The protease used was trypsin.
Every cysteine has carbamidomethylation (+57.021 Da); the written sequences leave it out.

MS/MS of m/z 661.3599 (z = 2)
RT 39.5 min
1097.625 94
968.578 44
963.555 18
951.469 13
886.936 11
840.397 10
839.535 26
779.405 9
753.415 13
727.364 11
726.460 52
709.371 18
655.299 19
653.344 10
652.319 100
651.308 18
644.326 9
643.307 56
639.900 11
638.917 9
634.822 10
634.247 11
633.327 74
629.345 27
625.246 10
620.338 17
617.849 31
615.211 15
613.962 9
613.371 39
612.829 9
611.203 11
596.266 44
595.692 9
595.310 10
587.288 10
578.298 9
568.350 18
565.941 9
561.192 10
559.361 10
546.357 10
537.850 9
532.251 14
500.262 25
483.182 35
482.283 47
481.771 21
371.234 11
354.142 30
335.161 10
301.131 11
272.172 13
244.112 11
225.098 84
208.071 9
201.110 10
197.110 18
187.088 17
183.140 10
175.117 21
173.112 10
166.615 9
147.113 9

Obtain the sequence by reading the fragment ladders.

Precursor: m/z 661.3599; charge: 2+; neutral mass: 1320.705 Da.

y series from the C-terminal end, starting value H2O + H+ (19.018):
y1 175.117: +156.099 = R
y2 272.172: +97.055 = P
y3 371.234: +99.062 = V
y5 613.371: +242.137 = tentatively E + L/I, or K + N, order unknown
y6 726.460: +113.089 = L/I
y7 839.535: +113.075 = L/I
y8 968.578: +129.043 = E
y9 1097.625: +129.047 = E
Subtract the last y ion from the whole peptide (MH+): 224.09 = tentatively H + S, order unknown

b-ion ladder, read starting at the N-terminus, from a single proton (1.007):
b2 225.098: +224.091 = tentatively H + S, order unknown
b3 354.142: +129.044 = E
b4 483.182: +129.040 = E
b5 596.266: +113.084 = L/I
b 951.469: +355.203 = an unread stretch
Step from the last b ion to MH+ less water: 352.23 = an unread stretch

So far the sequence reads <224.091>EELL<242.137>VPR, with masses in place of the unread parts. I and L are not distinguished.

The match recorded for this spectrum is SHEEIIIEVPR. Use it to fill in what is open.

224.091 = SH (calculated 224.091)
242.137 = IE (calculated 242.127)
Calculated mass 1320.704 Da; observed 1320.705 Da.

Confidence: 99%
What each peak is: 175.117 y1, 225.098 b2, 272.172 y2, 354.142 b3, 371.234 y3, 483.182 b4, 596.266 b5, 613.371 y5, 617.849 y10^2, 726.460 y6, 839.535 y7, 951.469 b8, 968.578 y8, 1097.625 y9